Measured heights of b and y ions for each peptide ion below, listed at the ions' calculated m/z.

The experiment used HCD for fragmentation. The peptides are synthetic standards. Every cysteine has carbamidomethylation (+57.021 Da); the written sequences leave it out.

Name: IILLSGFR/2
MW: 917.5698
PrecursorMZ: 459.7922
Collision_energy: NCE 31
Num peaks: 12
175.119 4 y1
227.175 36 b2
290.166 1 y5^2+
322.187 1 y2
340.259 6 b3
346.708 1 y6^2+
379.209 4 y3
453.344 1 b4
466.241 27 y4
579.325 33 y5
692.409 100 y6
805.493 10 y7

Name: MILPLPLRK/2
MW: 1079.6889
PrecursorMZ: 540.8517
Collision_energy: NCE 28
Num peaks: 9
147.113 21 y1
245.132 87 b2
358.216 15 b3
362.247 18 y6^2+
418.789 22 y7^2+
513.351 23 y4
626.435 4 y5
723.488 100 y6
836.572 14 y7

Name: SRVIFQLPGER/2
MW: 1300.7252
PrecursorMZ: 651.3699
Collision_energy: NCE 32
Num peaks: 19
175.119 100 y1
244.140 38 b2
304.162 3 y2
343.209 10 b3
361.183 2 y3
366.214 2 b6^2+
456.293 10 b4
458.236 67 y4
571.320 29 y5
603.361 13 b5
607.854 9 y10^2+
699.378 38 y6
731.420 41 b6
844.504 90 b7
846.447 87 y7
959.531 65 y8
998.578 11 b9
1058.599 84 y9
1127.621 58 b10

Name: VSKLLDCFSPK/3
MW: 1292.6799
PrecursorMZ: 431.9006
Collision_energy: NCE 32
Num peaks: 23
147.113 19 y1
187.108 8 b2
239.637 1 y4^2+
244.166 100 y2
271.189 2 b5^2+
315.203 3 b3
319.652 4 y5^2+
328.703 1 b6^2+
331.198 57 y3
428.287 7 b4
433.707 1 y7^2+
478.266 21 y4
525.768 1 b9^2+
541.371 3 b5
554.297 20 y9^2+
597.813 34 y10^2+
638.297 46 y5
656.398 4 b6
753.324 56 y6
816.428 2 b7
866.408 83 y7
963.497 1 b8
979.492 92 y8

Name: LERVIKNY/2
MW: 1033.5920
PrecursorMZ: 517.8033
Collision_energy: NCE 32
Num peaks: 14
182.081 15 y1
243.134 2 b2
296.124 21 y2
370.245 12 b6^2+
396.740 2 y6^2+
399.235 9 b3
424.219 12 y3
427.266 57 b7^2+
498.303 11 b4
611.388 48 b5
739.482 100 b6
792.473 3 y6
853.525 8 b7
921.515 4 y7

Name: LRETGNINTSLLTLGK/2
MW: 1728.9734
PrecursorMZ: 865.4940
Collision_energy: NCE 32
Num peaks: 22
147.113 40 y1
204.134 100 y2
270.192 6 b2
317.218 55 y3
418.266 60 y4
449.741 8 b8^2+
500.265 22 b9^2+
531.350 21 y5
543.781 14 b10^2+
600.323 16 b11^2+
671.347 18 b6
707.388 22 b13^2+
784.431 35 b7
898.474 24 b8
946.557 8 y9
999.522 16 b9
1086.554 46 b10
1199.638 72 b11
1312.722 46 b12
1413.770 40 b13
1526.854 36 b14
1583.875 21 b15

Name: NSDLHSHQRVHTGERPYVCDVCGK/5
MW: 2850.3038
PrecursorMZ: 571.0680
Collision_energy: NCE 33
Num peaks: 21
147.113 27 y1
202.082 18 b2
204.134 57 y2
307.139 12 b8^3+
364.165 75 y3
369.649 6 y6^2+
463.233 47 y4
538.255 6 b9^2+
578.260 39 y5
644.977 8 y16^3+
654.284 14 b6
672.325 12 b17^3+
687.663 30 y17^3+
720.324 28 y12^2+
733.350 46 y18^3+
738.291 36 y6
762.360 100 y19^3+
770.848 19 y13^2+
791.343 15 b7
808.047 18 y20^3+
839.377 12 y14^2+

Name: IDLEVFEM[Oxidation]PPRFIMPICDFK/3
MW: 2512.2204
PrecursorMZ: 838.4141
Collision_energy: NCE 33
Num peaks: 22
147.113 36 y1
229.118 100 b2
285.123 19 y4^2+
294.181 76 y2
342.202 60 b3
409.208 22 y3
471.245 40 b4
569.239 40 y4
570.313 6 b5
672.337 11 b11^2+
760.891 5 y12^2+
779.376 43 y6
802.413 42 b13^2+
834.409 41 y13^2+
867.933 5 b14^2+
898.930 21 y14^2+
916.460 4 b15^2+
972.464 54 y15^2+
1021.999 33 y16^2+
1086.520 5 y17^2+
1143.062 4 y18^2+
1200.575 5 y19^2+

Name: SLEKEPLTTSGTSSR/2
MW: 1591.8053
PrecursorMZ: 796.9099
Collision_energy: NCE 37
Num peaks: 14
175.119 6 y1
201.123 15 b2
330.166 4 b3
450.231 1 y4
507.252 4 y5
587.304 20 b5
594.284 6 y6
695.332 6 y7
796.380 29 y8
909.464 5 y9
1006.516 100 y10
1135.559 23 y11
1263.654 4 y12
1392.697 2 y13

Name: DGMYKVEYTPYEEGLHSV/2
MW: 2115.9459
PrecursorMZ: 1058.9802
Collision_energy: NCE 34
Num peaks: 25
173.056 3 b2
205.118 3 y2
304.096 100 b3
342.177 76 y3
455.261 5 y4
467.159 28 b4
512.283 22 y5
595.254 10 b5
641.325 15 y6
694.323 50 b6
770.368 11 y7
823.365 21 b7
825.904 5 y14^2+
907.436 2 y15^2+
933.431 4 y8
956.925 4 b16^2+
986.429 7 b8
1000.441 2 b17^2+
1001.467 2 y17^2+
1030.484 45 y9
1087.476 10 b9
1131.532 14 y10
1294.595 8 y11
1423.638 11 y12
1522.706 7 y13

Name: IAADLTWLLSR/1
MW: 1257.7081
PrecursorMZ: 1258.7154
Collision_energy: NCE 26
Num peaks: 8
175.119 9 y1
375.235 4 y3
488.319 3 y4
771.404 11 b7
884.488 13 b8
888.530 100 y7
997.572 5 b9
1003.557 5 y8

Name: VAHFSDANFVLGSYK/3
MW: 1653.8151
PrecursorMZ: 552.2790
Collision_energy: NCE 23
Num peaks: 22
147.113 2 y1
284.160 5 y5^2+
308.172 2 b3
310.176 2 y2
333.695 5 y6^2+
364.672 1 b7^2+
397.208 3 y3
407.229 5 y7^2+
421.693 8 b8^2+
454.230 39 y4
455.240 8 b4
495.227 24 b9^2+
544.762 8 b10^2+
567.314 100 y5
657.299 5 b6
666.382 41 y6
728.336 12 b7
813.451 13 y7
842.379 43 b8
927.493 3 y8
989.448 31 b9
1088.516 6 b10

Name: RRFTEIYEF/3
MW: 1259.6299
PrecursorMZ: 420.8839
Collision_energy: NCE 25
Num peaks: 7
166.086 49 y1
281.166 3 b4^2+
345.688 17 b5^2+
402.230 27 b6^2+
483.761 52 b7^2+
548.283 100 b8^2+
803.452 2 b6